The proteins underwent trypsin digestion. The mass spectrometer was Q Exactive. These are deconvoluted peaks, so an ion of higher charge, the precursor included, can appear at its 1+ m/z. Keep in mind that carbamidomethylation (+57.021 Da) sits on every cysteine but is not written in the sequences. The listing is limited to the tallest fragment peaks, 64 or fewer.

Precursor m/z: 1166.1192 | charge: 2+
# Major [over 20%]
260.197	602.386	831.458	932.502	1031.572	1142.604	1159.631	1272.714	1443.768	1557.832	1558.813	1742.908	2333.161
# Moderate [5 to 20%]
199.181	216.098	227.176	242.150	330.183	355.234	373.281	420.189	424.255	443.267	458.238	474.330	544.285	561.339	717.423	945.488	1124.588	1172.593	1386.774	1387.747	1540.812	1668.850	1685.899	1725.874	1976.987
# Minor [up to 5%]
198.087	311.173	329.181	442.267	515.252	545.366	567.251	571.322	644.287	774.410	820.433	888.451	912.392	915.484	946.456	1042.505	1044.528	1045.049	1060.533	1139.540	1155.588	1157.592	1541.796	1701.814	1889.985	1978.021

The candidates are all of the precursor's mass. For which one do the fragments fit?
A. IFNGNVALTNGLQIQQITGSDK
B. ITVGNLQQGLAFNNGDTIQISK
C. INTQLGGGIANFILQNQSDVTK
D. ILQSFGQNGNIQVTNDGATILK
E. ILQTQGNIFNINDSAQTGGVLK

Option D, ILQSFGQNGNIQVTNDGATILK. Looking at matched b and y ions, we get 1 for A, 0 for B, 1 for C, 25 for D and 5 for E.

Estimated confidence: very strong
Labelled peaks: 198.087 = int QS-H2O, 199.181 = a2, 216.098 = int QS, 227.176 = b2, 242.150 = int LQ, 260.197 = y2, 311.173 = int LQS-H2O, 329.181 = int LQS, 355.234 = b3, 373.281 = y3, 420.189 = int QSFG, 424.255 = b4-H2O, 442.267 = b4, 474.330 = y4, 545.366 = y5, 571.322 = b5-H2O, 602.386 = y6, 717.423 = y7, 774.410 = b7, 831.458 = y8, 888.451 = b8, 915.484 = y9-NH3, 932.502 = y9, 945.488 = b9, 1031.572 = y10, 1042.505 = b10-NH3, 1044.528 = y20-NH3++, 1142.604 = y11-NH3, 1155.588 = b11-NH3, 1157.592 = precursor-NH3++, 1159.631 = y11, 1172.593 = b11, 1272.714 = y12, 1386.774 = y13, 1443.768 = y14, 1540.812 = y15-NH3, 1557.832 = y15, 1668.850 = y16-NH3, 1685.899 = y16, 1725.874 = y17-NH3, 1742.908 = y17, 1889.985 = y18, 1976.987 = y19